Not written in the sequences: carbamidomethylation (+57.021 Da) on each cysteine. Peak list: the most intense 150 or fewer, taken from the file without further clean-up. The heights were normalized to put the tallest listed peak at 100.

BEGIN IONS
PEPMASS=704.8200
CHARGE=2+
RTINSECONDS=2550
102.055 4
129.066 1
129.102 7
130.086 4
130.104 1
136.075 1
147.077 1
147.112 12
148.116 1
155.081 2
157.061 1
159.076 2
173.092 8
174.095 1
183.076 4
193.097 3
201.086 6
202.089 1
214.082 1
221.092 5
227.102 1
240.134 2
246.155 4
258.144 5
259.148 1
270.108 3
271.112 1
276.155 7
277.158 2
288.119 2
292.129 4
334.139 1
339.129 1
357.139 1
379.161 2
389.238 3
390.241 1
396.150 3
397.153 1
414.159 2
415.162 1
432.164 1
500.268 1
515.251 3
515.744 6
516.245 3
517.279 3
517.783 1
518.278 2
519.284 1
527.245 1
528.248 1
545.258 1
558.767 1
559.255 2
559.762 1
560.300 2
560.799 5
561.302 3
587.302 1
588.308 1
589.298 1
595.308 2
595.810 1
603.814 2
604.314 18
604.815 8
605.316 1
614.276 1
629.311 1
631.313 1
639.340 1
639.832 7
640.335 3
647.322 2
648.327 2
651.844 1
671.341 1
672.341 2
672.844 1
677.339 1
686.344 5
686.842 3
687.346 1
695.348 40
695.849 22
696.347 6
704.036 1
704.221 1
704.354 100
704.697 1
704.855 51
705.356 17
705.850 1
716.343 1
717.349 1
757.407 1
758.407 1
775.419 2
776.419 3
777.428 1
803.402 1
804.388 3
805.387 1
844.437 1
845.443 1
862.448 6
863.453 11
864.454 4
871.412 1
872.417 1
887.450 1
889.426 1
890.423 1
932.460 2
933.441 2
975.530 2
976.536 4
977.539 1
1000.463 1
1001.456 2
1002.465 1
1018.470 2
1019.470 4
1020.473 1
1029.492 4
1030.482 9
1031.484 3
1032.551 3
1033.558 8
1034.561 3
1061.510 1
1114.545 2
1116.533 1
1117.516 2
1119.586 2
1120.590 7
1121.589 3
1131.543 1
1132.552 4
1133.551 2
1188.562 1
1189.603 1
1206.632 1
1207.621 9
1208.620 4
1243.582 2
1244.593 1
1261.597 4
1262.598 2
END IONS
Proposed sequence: GYASPEGSYVHNK
Assignment confidence: 0.90
Other possibilities: none in contention
Mods: none
Calculated monoisotopic mass: 1407.6419 Da
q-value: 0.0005
Measured neutral mass: 1407.625 Da
Residues the ladder does not order: G1-Y2, G7-N12
Ion assignments:
immonium E: 102.055
y1-H2O: 129.102
y1-NH3: 130.086
y1-H2O M+1: 130.104
immonium Y: 136.075
y1: 147.112
y1 M+1: 148.116
a2: 193.097
b2: 221.092
b3: 292.129
b4: 379.161
y9²⁺: 515.744
y9²⁺ M+1: 516.245
y7: 804.388
y7 M+1: 805.387
y8: 933.441
y9: 1030.482
y9 M+1: 1031.484
y10: 1117.516
y11: 1188.562

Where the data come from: Digestion: trypsin. Spectra were recorded on Orbitrap Exploris 480 using HCD fragmentation.